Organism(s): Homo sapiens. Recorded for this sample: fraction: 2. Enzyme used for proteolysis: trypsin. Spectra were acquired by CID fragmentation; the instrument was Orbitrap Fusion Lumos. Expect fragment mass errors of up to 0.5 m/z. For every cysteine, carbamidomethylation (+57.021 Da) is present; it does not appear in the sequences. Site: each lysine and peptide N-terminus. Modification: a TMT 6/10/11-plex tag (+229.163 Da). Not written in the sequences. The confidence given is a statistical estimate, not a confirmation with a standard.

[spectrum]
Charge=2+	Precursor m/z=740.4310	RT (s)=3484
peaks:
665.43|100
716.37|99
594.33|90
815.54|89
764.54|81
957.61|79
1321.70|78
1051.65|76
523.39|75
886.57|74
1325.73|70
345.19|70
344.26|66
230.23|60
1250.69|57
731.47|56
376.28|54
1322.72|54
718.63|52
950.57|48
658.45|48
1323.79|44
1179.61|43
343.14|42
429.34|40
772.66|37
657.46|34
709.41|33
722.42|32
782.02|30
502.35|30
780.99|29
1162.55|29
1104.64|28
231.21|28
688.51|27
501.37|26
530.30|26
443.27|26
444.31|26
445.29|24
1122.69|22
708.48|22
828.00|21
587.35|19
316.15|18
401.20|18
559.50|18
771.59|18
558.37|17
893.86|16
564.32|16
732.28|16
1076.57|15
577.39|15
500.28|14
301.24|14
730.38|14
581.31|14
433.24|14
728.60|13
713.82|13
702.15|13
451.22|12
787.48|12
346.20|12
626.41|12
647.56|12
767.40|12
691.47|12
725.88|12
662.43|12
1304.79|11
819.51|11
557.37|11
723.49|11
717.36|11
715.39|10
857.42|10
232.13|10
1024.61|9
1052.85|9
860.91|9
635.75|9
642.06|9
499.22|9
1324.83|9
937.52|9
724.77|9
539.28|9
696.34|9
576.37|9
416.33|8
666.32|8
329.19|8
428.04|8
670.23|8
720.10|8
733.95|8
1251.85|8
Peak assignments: 301.24: b1 | 376.28: y1 | 429.34: b2 | 502.35: a3 | 523.39: y2 | 530.30: b3 | 576.37: y3-H2O | 577.39: y3-NH3 | 587.35: b4 | 594.33: y3 | 665.43: y4 | 666.32: y4 isotope | 716.37: b5 | 717.36: b5 isotope | 731.47: prec-H2O++ | 764.54: y5 | 815.54: b6 | 886.57: b7 | 950.57: y7 | 957.61: b8 | 1051.65: y8 | 1052.85: y8 isotope | 1104.64: b9 | 1179.61: y9
Best hit: AQTGEVAAFK (confidence 0.99)
PTMs: only the fixed ones | Formula: C61[13C]8H112N14[15N]2O19 | Error: -1.6 ppm | Matched intensity: 41% | Backbone bonds with an ion: 9 of 9 | From protein: Disco-interacting protein 2 homolog A (DIP2A, Q14689) | Residues: 467-476 | Protein's organism: Homo sapiens | Order taken from the database: none